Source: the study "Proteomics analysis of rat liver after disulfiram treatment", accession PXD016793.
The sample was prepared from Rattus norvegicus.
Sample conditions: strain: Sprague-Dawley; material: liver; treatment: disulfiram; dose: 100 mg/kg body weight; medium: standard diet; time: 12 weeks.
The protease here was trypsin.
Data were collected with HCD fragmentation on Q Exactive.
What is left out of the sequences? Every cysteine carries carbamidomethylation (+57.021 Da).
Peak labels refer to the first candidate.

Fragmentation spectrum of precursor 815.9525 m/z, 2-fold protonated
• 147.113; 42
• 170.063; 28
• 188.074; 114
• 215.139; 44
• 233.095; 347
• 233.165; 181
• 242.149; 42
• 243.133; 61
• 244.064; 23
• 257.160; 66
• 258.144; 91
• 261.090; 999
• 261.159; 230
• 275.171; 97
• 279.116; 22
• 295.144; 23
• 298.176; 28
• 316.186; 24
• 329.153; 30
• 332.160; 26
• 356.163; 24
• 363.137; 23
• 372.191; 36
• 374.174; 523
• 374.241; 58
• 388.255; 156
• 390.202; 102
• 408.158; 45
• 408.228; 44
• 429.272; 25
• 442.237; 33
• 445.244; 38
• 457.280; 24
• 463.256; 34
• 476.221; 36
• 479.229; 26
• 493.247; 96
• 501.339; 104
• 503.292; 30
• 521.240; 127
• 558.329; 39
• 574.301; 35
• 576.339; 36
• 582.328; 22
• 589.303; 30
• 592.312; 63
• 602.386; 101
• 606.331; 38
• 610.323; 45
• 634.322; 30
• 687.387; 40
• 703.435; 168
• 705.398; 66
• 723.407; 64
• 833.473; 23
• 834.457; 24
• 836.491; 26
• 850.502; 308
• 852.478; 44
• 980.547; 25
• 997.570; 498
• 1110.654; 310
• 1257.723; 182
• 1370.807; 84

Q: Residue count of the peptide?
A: 13 residues in total.

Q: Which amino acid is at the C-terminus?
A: Lysine, written K.

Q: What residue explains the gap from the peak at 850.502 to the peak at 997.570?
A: Observed difference: 147.068. Matching residue: phenylalanine (F). Residue mass: 147.068.

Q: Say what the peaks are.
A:
ion	m/z
y1	147.113
y2	275.171
y3	388.255
y4	501.339
y5	602.386
y6	703.435
y7	850.502
y8	997.570
y9	1110.654
y10	1257.723
y11	1370.807
b2	261.090
b3	374.174
b4	521.240
b5	634.322
y2-H2O	257.160
y2-NH3	258.144
y7-NH3	833.473
y8-NH3	980.547
b3-H2O	356.163
a2	233.095
a4	493.247
a5	606.331
TL internal	215.139
LF-CO internal	233.165
LQ internal	242.149
EL internal	243.133
LF internal	261.159
FF internal	295.144
TTL-H2O internal	298.176
TTL internal	316.186
ELF-H2O internal	372.191
LFL internal	374.241
ELF internal	390.202
FLF internal	408.228
TTLL internal	429.272
FTTL internal	463.256

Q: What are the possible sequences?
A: MELFLFFTTLLQK
Estimated probability: 0.99

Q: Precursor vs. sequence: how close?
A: The calculated m/z is 815.9493, so the error is +3.9 ppm.

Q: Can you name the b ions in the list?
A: b2, b3, b4 and b5.

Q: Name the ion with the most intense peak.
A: At m/z 261.090 the ion is b2, which denotes the first 2 residues (ME), charge 1+.